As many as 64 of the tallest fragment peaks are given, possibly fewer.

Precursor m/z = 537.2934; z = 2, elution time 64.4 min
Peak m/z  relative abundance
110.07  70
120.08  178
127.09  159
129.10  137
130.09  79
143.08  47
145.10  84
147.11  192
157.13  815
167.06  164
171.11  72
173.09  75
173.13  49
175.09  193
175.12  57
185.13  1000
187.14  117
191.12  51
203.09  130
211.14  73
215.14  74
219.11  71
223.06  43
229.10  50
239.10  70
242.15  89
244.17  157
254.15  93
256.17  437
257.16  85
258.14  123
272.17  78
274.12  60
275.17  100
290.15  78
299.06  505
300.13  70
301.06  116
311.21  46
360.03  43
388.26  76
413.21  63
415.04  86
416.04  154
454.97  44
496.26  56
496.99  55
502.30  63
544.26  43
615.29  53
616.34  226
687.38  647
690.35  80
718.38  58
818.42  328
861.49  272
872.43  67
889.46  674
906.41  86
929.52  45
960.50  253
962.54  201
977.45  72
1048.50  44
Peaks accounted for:
ion	m/z
y1+	147.11
y2+	275.17
y3+	388.26
y4+	502.30
y5+	616.34
y6+	687.38
y7+	818.42
y8+	889.46
y9+	960.50
b2+	185.13
b3+	256.17
y1-H2O+	129.10
y1-NH3+	130.09
y2-H2O+	257.16
y2-NH3+	258.14
y8-NH3+	872.43
a2+	157.13
int. AA	143.08
int. AM-CO	175.09
int. AM	203.09
int. NN	229.10
int. LQ	242.15
int. AAM	274.12
int. ANN	300.13
int. ANNL	413.21
Best hit: LAAMANNLQK [0.99]
Mods: none | Monoisotopic mass: 1072.5699 Da | Protein's organism: Homo sapiens | Residues the ladder does not order: none

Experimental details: Species of origin: Homo sapiens. Conditions of this sample: strain: HEK293T; material: cells; method: Q Exactive, data-dependent MS/MS. For digestion, trypsin was used. Fragment ions were generated by HCD.